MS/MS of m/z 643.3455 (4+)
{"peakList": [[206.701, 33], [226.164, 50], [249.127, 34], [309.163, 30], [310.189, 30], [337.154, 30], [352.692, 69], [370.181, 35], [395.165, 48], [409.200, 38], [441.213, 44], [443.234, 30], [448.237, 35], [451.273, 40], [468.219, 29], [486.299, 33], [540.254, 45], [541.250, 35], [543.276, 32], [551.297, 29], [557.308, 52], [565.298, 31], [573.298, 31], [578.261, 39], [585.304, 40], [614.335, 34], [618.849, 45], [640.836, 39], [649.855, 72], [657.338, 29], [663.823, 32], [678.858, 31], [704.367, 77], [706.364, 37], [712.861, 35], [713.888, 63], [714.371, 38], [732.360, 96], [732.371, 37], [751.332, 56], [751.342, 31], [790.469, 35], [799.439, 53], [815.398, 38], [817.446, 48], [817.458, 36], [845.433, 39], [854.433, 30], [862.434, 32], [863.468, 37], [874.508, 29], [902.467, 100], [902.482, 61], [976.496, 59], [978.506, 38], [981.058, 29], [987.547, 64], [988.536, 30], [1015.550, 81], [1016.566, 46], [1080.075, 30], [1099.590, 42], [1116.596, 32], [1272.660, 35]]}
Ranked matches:
- EGLREFLGLEAGPPKPKPNQQHQ	99%
Mods: none
Monoisotopic mass: 2569.3401 Da
Mass error: +5.0 ppm
Share of listed intensity explained: 30%
Bonds covered: 11 of 22
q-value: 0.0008
Measured neutral mass: 2569.353 Da
Termini: one end was not made by the enzyme
Order not shown by the fragments: E1-E5, A11-G12, P13-K15, P16-K17, P18-N19, Q21-Q23
Assigned peaks:
y4: 540.254
y6: 751.342
y8: 976.496
y11++: 649.855
y13++: 713.888
y16++: 863.468
b5: 585.304
b6: 732.371
b8: 902.467
b9: 1015.550
b12: 1272.660
b20++: 1080.075
y3-NH3: 395.165
b6-H2O: 714.371
b8-NH3++: 443.234
a5: 557.308
PNQQ internal: 468.219

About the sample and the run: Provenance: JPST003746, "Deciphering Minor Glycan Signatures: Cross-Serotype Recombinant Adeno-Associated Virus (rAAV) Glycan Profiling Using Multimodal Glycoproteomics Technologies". The study profiles minor glycan signatures in recombinant adeno-associated virus preparations across serotypes using lectin microarrays and LC-MS/MS glycoproteomics. Runs compare Urtica dioica lectin (UDA) single-step protein-level enrichment with UDA protein/glycopeptide dual enrichment around Asp-N digestion, on vectors of different serotypes including empty capsids. Protease used: Asp-N. Acquisition instrument: timsTOF fleX MALDI-2.